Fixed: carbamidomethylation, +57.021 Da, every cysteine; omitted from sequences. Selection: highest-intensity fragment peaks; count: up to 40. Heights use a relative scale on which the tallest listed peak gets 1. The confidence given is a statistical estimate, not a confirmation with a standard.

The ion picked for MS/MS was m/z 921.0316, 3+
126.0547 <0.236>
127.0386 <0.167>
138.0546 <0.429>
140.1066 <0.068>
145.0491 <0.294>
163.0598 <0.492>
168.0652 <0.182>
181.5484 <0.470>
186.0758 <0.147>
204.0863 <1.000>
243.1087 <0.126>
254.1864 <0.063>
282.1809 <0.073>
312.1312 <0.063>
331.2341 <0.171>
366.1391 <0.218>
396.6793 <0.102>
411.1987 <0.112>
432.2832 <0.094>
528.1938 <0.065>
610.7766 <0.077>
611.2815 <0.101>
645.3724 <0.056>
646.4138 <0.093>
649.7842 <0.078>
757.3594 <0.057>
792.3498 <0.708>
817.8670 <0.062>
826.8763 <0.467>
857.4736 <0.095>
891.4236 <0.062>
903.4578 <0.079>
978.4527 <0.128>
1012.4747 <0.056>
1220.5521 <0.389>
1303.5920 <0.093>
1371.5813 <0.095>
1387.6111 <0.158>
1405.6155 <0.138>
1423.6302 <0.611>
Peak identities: 204.09 (HexNAc oxonium) | 792.35 (y6) | 1423.63 (Y1) | 138.05 (HexNAc fragment oxonium) | 1220.55 (Y0) | 366.14 (HexHexNAc oxonium) | 168.07 (HexNAc-2H2O oxonium) | 186.08 (HexNAc-H2O oxonium) | 978.45 (y8) | 243.11 (b2) | 411.20 (b4-18) | 396.68 (y6^2) | 611.28 (Y0^2+i) | 610.78 (Y0^2) | 528.19 (Hex2HexNAc oxonium) | 312.13 (b3-18) | 891.42 (y7)
Rank 1: N[+1540.5285]QSVPLSCCR 90%
Modified residues: an N-glycan of composition HexNAc2Hex7 on N1; Formula: C105H177N19O62S2; Precursor error: +0.2 ppm; Intensity explained: 55%; Backbone bonds with an ion: 3 of 9; Protein match: Tetraspanin-3 (TSPAN3, O60637); Location: 167-176; Organism: Homo sapiens; Measured neutral mass: 2760.073 Da

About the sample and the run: Species listed for the study: Escherichia coli and Homo sapiens. Recorded for this sample: strain: A549; material: cells; treatment: no fixation; dose: 1 mM labeling reagent; time: 30 min labeling; medium: Ham's F-12K with 10% FBS. Proteins were digested with trypsin. Instrument: Orbitrap Eclipse; fragmentation: HCD.